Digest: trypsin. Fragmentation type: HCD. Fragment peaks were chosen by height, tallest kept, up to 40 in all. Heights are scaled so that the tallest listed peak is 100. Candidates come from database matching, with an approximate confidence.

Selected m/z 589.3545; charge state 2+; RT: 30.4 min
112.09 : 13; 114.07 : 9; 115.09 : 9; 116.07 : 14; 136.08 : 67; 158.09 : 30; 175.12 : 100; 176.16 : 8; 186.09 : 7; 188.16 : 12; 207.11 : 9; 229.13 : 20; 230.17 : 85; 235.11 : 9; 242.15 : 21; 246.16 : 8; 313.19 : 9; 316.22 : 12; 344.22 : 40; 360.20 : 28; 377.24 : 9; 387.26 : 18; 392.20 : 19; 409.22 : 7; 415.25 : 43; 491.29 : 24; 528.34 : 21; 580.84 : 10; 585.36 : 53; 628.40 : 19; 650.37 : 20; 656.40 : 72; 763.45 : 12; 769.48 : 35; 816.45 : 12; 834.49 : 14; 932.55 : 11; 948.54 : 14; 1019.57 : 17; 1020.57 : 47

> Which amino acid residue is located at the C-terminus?
R, arginine.

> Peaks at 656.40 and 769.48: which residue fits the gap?
The gap comes to 113.08. The residue that fits is leucine or isoleucine (L/I), residue mass 113.08.

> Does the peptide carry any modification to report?
Yes; a TMT 6/10/11-plex tag on the N-terminus.

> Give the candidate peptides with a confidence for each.
1. [TMT6plex]-NAIGAIYAR, 99%

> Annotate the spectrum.
175.12 (y1); 246.16 (y2); 409.22 (y3); 650.37 (y6); 763.45 (y7); 834.49 (y8); 344.22 (b1); 415.25 (b2); 528.34 (b3); 585.36 (b4); 656.40 (b5); 769.48 (b6); 932.55 (b7); 158.09 (y1-NH3); 229.13 (y2-NH3); 392.20 (y3-NH3); 316.22 (a1); 387.26 (a2); 628.40 (a5); 580.84 (prec-NH3 2+); 207.11 (YA-CO internal); 235.11 (YA internal); 242.15 (AIG internal); 313.19 (AIGA internal); 112.09 (imm(R-NH3)); 136.08 (imm(Y)); 230.17 (cleaved tag)